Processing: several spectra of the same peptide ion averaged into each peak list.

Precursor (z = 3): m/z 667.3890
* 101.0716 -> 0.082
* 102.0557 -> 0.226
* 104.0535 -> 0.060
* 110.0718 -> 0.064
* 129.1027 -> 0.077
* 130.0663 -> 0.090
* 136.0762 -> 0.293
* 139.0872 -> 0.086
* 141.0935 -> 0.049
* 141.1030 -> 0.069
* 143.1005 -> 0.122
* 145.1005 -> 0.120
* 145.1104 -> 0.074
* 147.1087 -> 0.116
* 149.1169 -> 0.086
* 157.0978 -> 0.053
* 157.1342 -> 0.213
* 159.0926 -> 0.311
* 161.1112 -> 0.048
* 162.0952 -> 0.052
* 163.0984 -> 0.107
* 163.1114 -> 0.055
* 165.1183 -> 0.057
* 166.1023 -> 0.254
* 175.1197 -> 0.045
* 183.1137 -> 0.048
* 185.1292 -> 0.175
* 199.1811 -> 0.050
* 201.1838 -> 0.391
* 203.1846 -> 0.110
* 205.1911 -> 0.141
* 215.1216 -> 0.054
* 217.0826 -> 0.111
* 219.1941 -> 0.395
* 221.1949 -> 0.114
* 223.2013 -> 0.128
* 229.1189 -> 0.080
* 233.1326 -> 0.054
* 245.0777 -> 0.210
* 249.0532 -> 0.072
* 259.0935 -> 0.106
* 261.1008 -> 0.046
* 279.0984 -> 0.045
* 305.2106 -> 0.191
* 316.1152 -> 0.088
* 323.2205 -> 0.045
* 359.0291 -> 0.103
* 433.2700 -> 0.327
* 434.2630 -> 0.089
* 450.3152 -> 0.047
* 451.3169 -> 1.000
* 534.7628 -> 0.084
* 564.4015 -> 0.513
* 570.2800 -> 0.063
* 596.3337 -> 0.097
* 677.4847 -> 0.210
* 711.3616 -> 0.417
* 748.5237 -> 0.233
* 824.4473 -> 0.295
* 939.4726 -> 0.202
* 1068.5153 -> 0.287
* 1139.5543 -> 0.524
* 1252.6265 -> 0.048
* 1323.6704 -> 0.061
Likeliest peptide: [iTRAQ8plex]-QYDIN[Deamidated]EAIALLK[iTRAQ8plex]
Estimated probability: 99%
Formula: C77[13C]14H150N20[15N]2O27
Calculated monoisotopic mass: 1999.1451 Da
Matched intensity: 59%
Order not fixed by the main ion series: none
Fragment matches:
* 101.0716 -> 0.082 imm Q
* 102.0557 -> 0.226 imm E
* 104.0535 -> 0.060 ?
* 110.0718 -> 0.064 ?
* 129.1027 -> 0.077 ?
* 130.0663 -> 0.090 ?
* 136.0762 -> 0.293 imm Y
* 139.0872 -> 0.086 ?
* 141.0935 -> 0.049 ?
* 141.1030 -> 0.069 ?
* 143.1005 -> 0.122 ?
* 145.1005 -> 0.120 ?
* 145.1104 -> 0.074 ?
* 147.1087 -> 0.116 ?
* 149.1169 -> 0.086 ?
* 157.0978 -> 0.053 ?
* 157.1342 -> 0.213 internal-AI-CO
* 159.0926 -> 0.311 ?
* 161.1112 -> 0.048 ?
* 162.0952 -> 0.052 ?
* 163.0984 -> 0.107 ?
* 163.1114 -> 0.055 ?
* 165.1183 -> 0.057 ?
* 166.1023 -> 0.254 ?
* 175.1197 -> 0.045 ?
* 183.1137 -> 0.048 ?
* 185.1292 -> 0.175 internal-AI
* 199.1811 -> 0.050 ?
* 201.1838 -> 0.391 ?
* 203.1846 -> 0.110 ?
* 205.1911 -> 0.141 ?
* 215.1216 -> 0.054 ?
* 217.0826 -> 0.111 internal-N[Deamidated]E-CO
* 219.1941 -> 0.395 ?
* 221.1949 -> 0.114 ?
* 223.2013 -> 0.128 ?
* 229.1189 -> 0.080 internal-DI
* 233.1326 -> 0.054 ?
* 245.0777 -> 0.210 internal-N[Deamidated]E
* 249.0532 -> 0.072 ?
* 259.0935 -> 0.106 ?
* 261.1008 -> 0.046 ?
* 279.0984 -> 0.045 internal-YD
* 305.2106 -> 0.191 cleaved tag
* 316.1152 -> 0.088 internal-N[Deamidated]EA
* 323.2205 -> 0.045 ?
* 359.0291 -> 0.103 ?
* 433.2700 -> 0.327 b_1
* 434.2630 -> 0.089 ?
* 450.3152 -> 0.047 ?
* 451.3169 -> 1.000 y_1
* 534.7628 -> 0.084 ?
* 564.4015 -> 0.513 y_2
* 570.2800 -> 0.063 ?
* 596.3337 -> 0.097 b_2
* 677.4847 -> 0.210 y_3
* 711.3616 -> 0.417 b_3
* 748.5237 -> 0.233 y_4
* 824.4473 -> 0.295 b_4
* 939.4726 -> 0.202 b_5
* 1068.5153 -> 0.287 b_6
* 1139.5543 -> 0.524 b_7
* 1252.6265 -> 0.048 b_8
* 1323.6704 -> 0.061 b_9

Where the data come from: Sample organism: Escherichia coli. The data were collected using HCD fragmentation.